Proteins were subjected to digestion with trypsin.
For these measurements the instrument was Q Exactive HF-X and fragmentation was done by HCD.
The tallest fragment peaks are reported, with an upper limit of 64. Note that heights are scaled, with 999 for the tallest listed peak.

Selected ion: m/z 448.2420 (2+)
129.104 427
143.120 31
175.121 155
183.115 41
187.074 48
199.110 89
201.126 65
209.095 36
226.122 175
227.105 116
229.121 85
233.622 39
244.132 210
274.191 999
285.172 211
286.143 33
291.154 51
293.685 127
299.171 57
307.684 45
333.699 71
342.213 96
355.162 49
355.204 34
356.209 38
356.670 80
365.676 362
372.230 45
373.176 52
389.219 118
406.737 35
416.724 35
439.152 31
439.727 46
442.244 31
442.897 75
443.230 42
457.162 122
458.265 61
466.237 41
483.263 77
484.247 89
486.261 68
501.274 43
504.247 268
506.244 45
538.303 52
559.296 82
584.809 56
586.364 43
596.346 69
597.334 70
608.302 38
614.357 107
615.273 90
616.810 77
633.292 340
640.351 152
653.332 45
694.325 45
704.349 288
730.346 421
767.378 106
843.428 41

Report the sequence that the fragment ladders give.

Precursor m/z 448.2420 at 2+ works out to 894.469 Da neutral mass.

The y series goes from the C-terminus, and its starting value is water plus a proton (19.018):
y1 175.121: +156.103 = R
y2 274.191: +99.070 = V
y4 538.303: +264.112 = possibly T + Y
y5 653.332: +115.029 = D
y6 767.378: +114.046 = N
What remains between the final y ion and the whole peptide (MH+)? 128.10 = K

Reading, N- to C-terminus: KND[264.112]VR (unresolved stretches are given as masses).

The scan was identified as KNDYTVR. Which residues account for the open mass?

The gap of 264.112 is YT, calculated 264.111.
Whole peptide: calculated 894.456 Da, measured 894.469.

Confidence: 0.98
Ions assigned:
175.121  y1
274.191  y2
538.303  y4
653.332  y5
767.378  y6
226.122  b2-NH3
439.727  p-NH3++